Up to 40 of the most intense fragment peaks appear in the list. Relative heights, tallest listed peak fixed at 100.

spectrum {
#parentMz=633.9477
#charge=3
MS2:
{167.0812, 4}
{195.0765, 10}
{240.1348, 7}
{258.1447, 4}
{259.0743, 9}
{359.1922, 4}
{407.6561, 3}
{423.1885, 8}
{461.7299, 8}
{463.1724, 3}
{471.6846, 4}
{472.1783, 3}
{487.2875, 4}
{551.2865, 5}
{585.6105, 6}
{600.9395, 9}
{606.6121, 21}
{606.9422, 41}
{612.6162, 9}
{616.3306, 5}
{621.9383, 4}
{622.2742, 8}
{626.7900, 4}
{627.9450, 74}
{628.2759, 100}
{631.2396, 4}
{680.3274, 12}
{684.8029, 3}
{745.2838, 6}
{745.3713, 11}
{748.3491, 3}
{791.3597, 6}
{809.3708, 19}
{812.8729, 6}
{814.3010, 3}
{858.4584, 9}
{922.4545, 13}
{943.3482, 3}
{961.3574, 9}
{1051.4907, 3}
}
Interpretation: QM[Oxidation]EKDNSELEEKM[Oxidation]EK
ID confidence: very strong
Chemical formula: C75H126N20O33S2; Theoretical neutral mass: 1898.8238 Da; Share of listed intensity explained: 72%; Measured neutral mass: 1898.821 Da
Identified fragments:
628.28 parent-NH3+++
627.95 parent-H2O+++
809.37 y6
922.45 y7
680.33 y5
745.37 y6-CH4SO
259.07 b2-NH3
612.62 parent-CH4SO+++
961.36 b8-NH3
858.46 y7-CH4SO
461.73 y7++
423.19 y3
791.36 y6-H2O
745.28 b6-NH3
812.87 y13++
551.29 y4
616.33 y5-CH4SO
631.24 b5-NH3
258.14 y2-H2O
626.79 y10++
359.19 y3-CH4SO
487.29 y4-CH4SO
1051.49 y8
748.35 y12++

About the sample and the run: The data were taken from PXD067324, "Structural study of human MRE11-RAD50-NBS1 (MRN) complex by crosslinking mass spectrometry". Species sampled: Homo sapiens. Crosslinking mass spectrometry of purified recombinant human MRE11-RAD50-NBS1 (MRN) complex bound to DNA in the presence of ATM, to support cryo-EM structural models of DNA end sensing. One crosslinked gel sample was injected twice with two stepped collision energy settings. Digestion was done with trypsin. MS used: Orbitrap Exploris 480. Where isotope peaks gave a fragment's charge, it was converted to its singly charged m/z.